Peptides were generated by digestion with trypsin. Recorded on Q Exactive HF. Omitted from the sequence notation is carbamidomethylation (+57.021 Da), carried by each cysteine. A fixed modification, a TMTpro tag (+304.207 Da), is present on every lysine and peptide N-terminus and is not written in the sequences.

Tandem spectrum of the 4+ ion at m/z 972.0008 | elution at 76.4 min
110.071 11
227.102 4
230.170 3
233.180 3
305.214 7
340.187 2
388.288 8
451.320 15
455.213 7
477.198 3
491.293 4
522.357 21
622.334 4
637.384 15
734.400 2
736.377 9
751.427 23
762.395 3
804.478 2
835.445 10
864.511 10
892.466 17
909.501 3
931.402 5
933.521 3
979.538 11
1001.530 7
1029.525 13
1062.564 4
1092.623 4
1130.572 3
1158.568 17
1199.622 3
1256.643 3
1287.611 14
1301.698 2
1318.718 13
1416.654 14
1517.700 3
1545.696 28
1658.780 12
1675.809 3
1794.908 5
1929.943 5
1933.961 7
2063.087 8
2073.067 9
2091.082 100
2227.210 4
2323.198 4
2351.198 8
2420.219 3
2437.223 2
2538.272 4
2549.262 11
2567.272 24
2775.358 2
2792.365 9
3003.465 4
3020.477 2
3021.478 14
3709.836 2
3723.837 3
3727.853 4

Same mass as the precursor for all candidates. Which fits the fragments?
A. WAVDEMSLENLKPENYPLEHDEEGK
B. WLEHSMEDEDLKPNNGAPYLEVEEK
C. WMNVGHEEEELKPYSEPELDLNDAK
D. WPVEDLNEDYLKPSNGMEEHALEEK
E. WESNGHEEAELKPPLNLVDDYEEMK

Selected: C, WMNVGHEEEELKPYSEPELDLNDAK. The number of matched b and y ions is 3 for A, 2 for B, 25 for C, 2 for D and 2 for E.

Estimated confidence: 0.99
Peak labels:
b12	2091.082
b10	1545.696
b16	2567.272
y4	751.427
y2	522.357
b7	1158.568
b5	892.466
y3	637.384
y1	451.320
b20	3021.478
b8	1287.611
b9	1416.654
b6	1029.525
y9	1318.718
b11	1658.780
imm H	110.071
y6	979.538
b16-H2O	2549.262
y5	864.511
b4	835.445
b3	736.377
b12-H2O	2073.067
a12	2063.087
b14	2351.198
cleaved tag	305.214
a6	1001.530
int. PELD	455.213
y13	1794.908
y7	1092.623
int. EP	227.102
a14	2323.198
y14	2227.210
b1	491.293
b20-H2O	3003.465
b2	622.334
b15-H2O	2420.219
a7	1130.572
int. PYSE	477.198
a10	1517.700
y4-NH3	734.400
y9-NH3	1301.698
b18-H2O	2775.358
int. PEL	340.187
int. EELK	804.478